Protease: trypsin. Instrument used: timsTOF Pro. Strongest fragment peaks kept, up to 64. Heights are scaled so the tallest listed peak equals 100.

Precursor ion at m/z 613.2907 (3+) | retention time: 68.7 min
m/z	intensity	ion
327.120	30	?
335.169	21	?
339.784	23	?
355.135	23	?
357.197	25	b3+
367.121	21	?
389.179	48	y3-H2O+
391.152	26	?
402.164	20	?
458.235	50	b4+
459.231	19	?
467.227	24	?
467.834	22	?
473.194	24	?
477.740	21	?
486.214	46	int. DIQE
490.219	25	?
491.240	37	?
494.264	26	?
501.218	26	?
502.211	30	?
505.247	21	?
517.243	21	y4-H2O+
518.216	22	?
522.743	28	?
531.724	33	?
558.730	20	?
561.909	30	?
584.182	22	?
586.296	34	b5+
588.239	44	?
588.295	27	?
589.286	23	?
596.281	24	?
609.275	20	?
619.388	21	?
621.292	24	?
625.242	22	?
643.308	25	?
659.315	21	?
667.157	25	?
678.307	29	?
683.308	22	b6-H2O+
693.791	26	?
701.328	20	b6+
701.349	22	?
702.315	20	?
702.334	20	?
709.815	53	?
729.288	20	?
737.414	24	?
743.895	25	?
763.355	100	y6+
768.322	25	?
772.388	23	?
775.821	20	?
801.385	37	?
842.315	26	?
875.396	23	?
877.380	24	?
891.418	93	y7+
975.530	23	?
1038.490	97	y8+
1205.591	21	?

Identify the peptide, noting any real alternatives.
LWGTQDVFQDIQEMK, 99%

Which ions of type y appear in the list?
y6, y7 and y8.

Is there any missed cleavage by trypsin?
Count: 0.